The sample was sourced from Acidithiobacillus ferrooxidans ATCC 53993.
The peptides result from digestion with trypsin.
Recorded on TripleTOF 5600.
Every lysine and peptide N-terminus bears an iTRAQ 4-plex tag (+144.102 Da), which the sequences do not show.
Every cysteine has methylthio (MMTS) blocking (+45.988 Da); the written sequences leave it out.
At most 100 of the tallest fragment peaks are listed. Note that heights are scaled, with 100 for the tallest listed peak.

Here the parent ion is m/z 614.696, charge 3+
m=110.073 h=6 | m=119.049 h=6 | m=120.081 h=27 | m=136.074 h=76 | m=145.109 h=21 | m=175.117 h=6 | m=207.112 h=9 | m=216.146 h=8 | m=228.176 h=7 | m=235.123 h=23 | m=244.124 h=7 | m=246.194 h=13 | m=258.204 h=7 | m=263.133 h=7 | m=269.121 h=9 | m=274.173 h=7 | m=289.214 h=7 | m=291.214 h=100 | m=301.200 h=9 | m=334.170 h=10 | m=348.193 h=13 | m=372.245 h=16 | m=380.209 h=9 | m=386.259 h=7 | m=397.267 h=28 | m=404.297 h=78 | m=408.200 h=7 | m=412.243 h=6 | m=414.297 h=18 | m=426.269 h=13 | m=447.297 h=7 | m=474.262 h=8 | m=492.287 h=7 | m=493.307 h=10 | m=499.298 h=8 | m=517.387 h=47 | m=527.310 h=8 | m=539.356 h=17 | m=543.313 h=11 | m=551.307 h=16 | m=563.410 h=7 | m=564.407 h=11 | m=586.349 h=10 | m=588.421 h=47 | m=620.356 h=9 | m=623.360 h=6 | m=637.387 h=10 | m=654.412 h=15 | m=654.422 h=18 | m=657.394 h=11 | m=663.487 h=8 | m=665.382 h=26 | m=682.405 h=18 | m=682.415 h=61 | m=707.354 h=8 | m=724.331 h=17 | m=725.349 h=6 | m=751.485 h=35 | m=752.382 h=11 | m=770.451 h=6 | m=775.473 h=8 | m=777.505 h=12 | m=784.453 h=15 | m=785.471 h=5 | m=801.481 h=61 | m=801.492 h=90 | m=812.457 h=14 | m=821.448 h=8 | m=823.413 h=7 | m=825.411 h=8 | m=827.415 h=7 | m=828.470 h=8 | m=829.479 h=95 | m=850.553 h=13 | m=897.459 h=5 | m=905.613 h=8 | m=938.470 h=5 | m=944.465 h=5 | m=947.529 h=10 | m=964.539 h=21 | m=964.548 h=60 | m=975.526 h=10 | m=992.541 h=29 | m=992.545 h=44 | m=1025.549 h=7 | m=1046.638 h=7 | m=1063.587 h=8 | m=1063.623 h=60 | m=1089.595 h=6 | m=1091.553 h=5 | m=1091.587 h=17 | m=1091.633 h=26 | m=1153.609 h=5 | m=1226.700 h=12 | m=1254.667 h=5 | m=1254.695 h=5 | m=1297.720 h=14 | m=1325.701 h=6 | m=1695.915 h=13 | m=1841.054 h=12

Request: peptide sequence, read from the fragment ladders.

A precursor at m/z 614.696 with charge 3+ means a neutral mass of 1841.066 Da.

In the y series, reading runs from the C-terminus and begins at water plus a proton (19.018):
y1 291.214: +272.196 = K(+144.10)
y2 404.297: +113.083 = L/I
y3 517.387: +113.090 = L/I
y4 588.421: +71.034 = A
y5 751.485: +163.064 = Y
y6 850.553: +99.068 = V
Final y -> MH+: 991.52 = an unread stretch

b ions: N-terminus first, starting mass one proton (1.007):
b2 414.297: +413.290 = a gap that fits L/I + R, after taking off the terminal +144.10 (order open)
b ion 682.415: +268.118 = a gap that fits H + M (order open)
b ion 829.479: +147.064 = F
b ion 992.545: +163.066 = Y
b ion 1091.633: +99.088 = V

What the steps support is <413.290><268.118>FYVYALLK; they leave the rest open. Read L as L or I.

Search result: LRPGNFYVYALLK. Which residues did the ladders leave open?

- (itraq4)-LR: calculated 413.287, observed 413.290
- PGN: calculated 268.117, observed 268.118
Calculated mass 1841.081 Da; observed 1841.066 Da.

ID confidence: 99%
Matched peaks: y1 (291.21), b6 (829.48), y2 (404.30), immonium Y (136.07), a6 (801.48), b5 (682.42), a7 (964.55), a8 (1063.62), y3 (517.39), y4 (588.42), b7 (992.55), y5 (751.49), b2-NH3 (397.27), immonium F (120.08), b8 (1091.63), b5-NH3 (665.38), cleaved tag (145.11), b2 (414.30), a5 (654.42), y12-NH3^2 (784.45), a10 (1297.72), b6-NH3 (812.46), y6 (850.55), YAL internal (348.19), b7-NH3 (975.53), b10 (1325.70), b9 (1254.67)